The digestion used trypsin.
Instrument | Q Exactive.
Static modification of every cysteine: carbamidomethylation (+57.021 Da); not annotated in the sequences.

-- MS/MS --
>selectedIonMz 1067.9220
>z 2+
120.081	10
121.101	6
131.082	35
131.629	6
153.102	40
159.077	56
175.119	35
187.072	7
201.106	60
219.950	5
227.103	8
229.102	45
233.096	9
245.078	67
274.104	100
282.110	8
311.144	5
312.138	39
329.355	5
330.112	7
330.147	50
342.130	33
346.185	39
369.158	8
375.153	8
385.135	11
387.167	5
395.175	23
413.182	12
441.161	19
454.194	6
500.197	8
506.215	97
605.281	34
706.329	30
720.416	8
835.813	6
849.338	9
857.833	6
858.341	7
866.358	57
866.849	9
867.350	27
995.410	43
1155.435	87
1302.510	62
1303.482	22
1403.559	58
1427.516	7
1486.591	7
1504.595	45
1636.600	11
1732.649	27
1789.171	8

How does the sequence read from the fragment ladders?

Precursor at m/z 1067.9220 and 2+, hence neutral mass 2133.829 Da.

y series (read from the C-terminus; start 19.018, water plus a proton):
y1 175.119: +156.101 = R
y3 346.185: +171.066 = a gap that may be G + N (this step gives no order)
y4 506.215: +160.030 = C(+57.02)
y5 605.281: +99.066 = V
y6 706.329: +101.048 = T
y7 866.358: +160.029 = C(+57.02)
y8 995.410: +129.052 = E
y9 1155.435: +160.025 = C(+57.02)
y10 1302.510: +147.075 = F
y11 1403.559: +101.049 = T
y12 1504.595: +101.036 = T
Interval from the last y ion to the full peptide (MH+): 630.24 = a gap that this step does not resolve

b series (read from the N-terminus; start 1.007, a proton):
b2 159.077: +158.070 = a gap that may be A + S, or G + T (this step gives no order)
b3 274.104: +115.027 = D
b5 500.197: +226.093 = a gap that may be E + P (this step gives no order)

b 500.197 plus y 1504.595 differs from the neutral mass plus two protons by 131.05 = M

The steps fix <158.070>D<226.093>MTTFCECTVC<171.066>R, where a mass stands for residues that they leave open.

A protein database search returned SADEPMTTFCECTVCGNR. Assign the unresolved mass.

- SA: calculated 158.069, observed 158.070
- EP: calculated 226.095, observed 226.093
- GN: calculated 171.064, observed 171.066
The whole peptide comes to 2133.822 Da, against 2133.829 measured.

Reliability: 0.99
Peaks accounted for: 274.104 b3, 506.215 y4, 1155.435 y9, 245.078 int(DE), 1302.510 y10, 201.106 int(PM-CO), 1403.559 y11, 866.358 y7, 159.077 b2, 330.147 int(PMT), 229.102 int(PM), 1504.595 y12, 995.410 y8, 312.138 int(PMT-H2O), 346.185 y3, 131.082 a2, 175.119 y1, 605.281 y5, 342.130 int(DEP), 706.329 y6, 385.135 b4-H2O, 120.081 Imm-F, 233.096 int(MT), 849.338 y7-NH3, 866.849 y14 2+, 500.197 b5, 227.103 int(EP), 858.341 y14-NH3 2+, 187.072 int(AD), 1486.591 y12-H2O, 857.833 y14-H2O 2+